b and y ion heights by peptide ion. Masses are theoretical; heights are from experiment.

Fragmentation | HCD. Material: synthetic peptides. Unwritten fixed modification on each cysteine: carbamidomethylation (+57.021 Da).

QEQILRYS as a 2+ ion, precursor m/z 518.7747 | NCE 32
106.050 30 y1
258.108 170 b2
269.113 90 y2
386.167 60 b3
425.214 509 y3
466.253 80 b7++
538.298 999 y4
651.382 589 y5
768.436 20 b6
779.441 719 y6
908.484 160 y7

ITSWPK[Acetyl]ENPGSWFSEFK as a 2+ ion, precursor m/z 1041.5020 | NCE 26
147.113 10 y1
215.139 30 b2
294.181 60 y2
302.171 40 b3
488.250 40 b4
510.256 50 y4
657.324 60 y5
749.354 10 y12++
755.409 10 b6
797.880 999 y13++
843.404 40 y6
884.451 10 b7
890.920 230 y14++
930.436 10 y7
934.436 30 y15++
987.457 10 y8
998.494 30 b8
1084.510 330 y9
1198.553 140 y10
1327.595 100 y11
1497.701 40 y12
1594.754 420 y13

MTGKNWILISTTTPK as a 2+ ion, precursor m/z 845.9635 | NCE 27
147.113 82 y1
233.095 102 b2
244.166 979 y2
345.213 184 y3
418.212 204 b4
446.261 82 y4
532.255 306 b5
547.309 163 y5
634.341 652 y6
701.409 102 y12++
718.334 306 b6
729.919 306 y13++
747.425 510 y7
780.443 306 y14++
831.418 408 b7
860.509 999 y8
944.502 184 b8
973.593 795 y9
1057.586 265 b9
1159.672 754 y10
1245.666 61 b11
1273.715 958 y11
1447.761 122 b13
1458.832 143 y13

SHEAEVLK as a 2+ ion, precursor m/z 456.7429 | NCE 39
147.113 490 y1
225.098 999 b2
260.197 260 y2
354.141 430 b3
359.265 80 y3
413.227 90 y7++
425.178 290 b4
488.308 20 y4
554.221 569 b5
559.345 70 y5
653.289 120 b6
688.388 110 y6

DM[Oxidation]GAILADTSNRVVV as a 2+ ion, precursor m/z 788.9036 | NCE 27
217.155 80 y2
263.070 290 b2
320.091 450 b3
391.128 999 b4
472.324 40 y4
504.212 569 b5
586.367 60 y5
593.843 10 y11++
617.296 260 b6
631.296 220 b12++
673.399 100 y6
680.830 200 b13++
688.333 110 b7
730.364 80 b14++
774.447 230 y7
803.360 30 b8
889.474 440 y8
904.408 20 b9
960.511 809 y9
1073.595 899 y10
1186.679 360 y11
1257.716 40 y12
1261.584 20 b12
1314.738 170 y13
1360.653 50 b13

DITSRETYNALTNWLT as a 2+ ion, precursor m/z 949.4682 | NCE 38
229.118 310 b2
233.150 160 y2
330.166 110 b3
419.229 30 y3
483.730 30 b8++
540.751 320 b9++
573.299 160 b5
576.270 579 b10++
632.812 40 b11++
683.336 240 b12++
702.342 150 b6
740.357 40 b13++
803.389 310 b7
833.397 150 b14++
966.453 390 b8
1080.496 619 b9
1151.533 999 b10
1264.617 430 b11
1365.664 120 b12
1479.707 200 b13

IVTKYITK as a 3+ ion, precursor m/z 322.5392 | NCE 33
147.113 549 y1
213.160 60 b2
248.160 999 y2
326.705 70 y5++
361.245 380 y3
377.229 100 y6++
426.763 30 y7++
524.308 729 y4
605.366 20 b5
652.403 270 y5
753.451 290 y6

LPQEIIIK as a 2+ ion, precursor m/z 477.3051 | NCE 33
147.113 270 y1
211.144 70 b2
260.197 180 y2
339.203 20 b3
372.237 10 y6++
373.281 70 y3
420.763 999 y7++
468.245 390 b4
486.365 70 y4
581.329 320 b5
615.408 180 y5
694.413 90 b6
743.466 320 y6
840.519 200 y7

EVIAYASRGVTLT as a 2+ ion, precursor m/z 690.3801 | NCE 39
120.066 120 y1
229.118 999 b2
233.150 90 y2
342.202 220 b3
413.239 80 b4
646.388 80 y6
733.420 200 y7
804.457 410 y8
890.473 40 b8
947.495 50 b9
967.521 500 y9
1038.558 579 y10
1046.563 40 b10
1147.611 50 b11
1151.642 240 y11

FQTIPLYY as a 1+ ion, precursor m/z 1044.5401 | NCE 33
182.081 39 y1
276.134 830 b2
345.145 999 y2
377.182 688 b3
458.229 65 y3
490.266 39 b4
555.281 869 y4
587.319 26 b5
668.365 39 y5
700.403 13 b6